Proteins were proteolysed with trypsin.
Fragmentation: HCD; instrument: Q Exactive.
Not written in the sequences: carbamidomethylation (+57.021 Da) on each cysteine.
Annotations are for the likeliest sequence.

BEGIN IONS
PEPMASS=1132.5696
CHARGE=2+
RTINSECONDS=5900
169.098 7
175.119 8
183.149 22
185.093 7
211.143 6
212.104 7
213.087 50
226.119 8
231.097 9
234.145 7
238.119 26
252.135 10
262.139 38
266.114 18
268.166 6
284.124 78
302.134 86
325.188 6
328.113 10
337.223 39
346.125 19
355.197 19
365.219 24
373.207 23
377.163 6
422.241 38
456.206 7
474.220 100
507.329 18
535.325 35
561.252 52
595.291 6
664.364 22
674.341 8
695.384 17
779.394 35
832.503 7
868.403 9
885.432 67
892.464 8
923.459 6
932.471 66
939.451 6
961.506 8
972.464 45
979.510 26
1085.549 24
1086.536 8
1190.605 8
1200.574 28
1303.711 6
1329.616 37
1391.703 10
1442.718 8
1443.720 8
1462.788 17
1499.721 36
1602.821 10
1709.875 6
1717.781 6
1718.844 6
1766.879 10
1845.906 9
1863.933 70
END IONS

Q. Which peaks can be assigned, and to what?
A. y2 +DK (262.139); y3 +D (377.163); y4 +P (474.220); y5 +S (561.252); y6 +L (674.341); y8 +PN (885.432); y9 +S (972.464); y10 +I (1085.549); y11 +D (1200.574); y12 +E (1329.616); y14 +GI (1499.721); y17 +GPL (1766.879); y18 +P (1863.933); y18²⁺ (932.471); b2 +ET (231.097); b3 +A (302.134); y4-H2O (456.206); y8-NH3 (868.403); y18-H2O²⁺ (923.459); b2-H2O (213.087); b3-H2O (284.124); internal-PL-CO (183.149); internal-SP (185.093); internal-PL (211.143); internal-PN (212.104); internal-PGP (252.135); internal-AVP (268.166); internal-PNL (325.188); internal-PDD (328.113); internal-PGPL (365.219); internal-PGPLG (422.241); internal-PGPLGI (535.325)

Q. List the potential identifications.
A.
* ETAVPGPLGIEDISPNLSPDDK [0.99]

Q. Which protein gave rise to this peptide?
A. TP53-binding protein 1 (TP53BP1, Q12888), residues 1413 to 1434.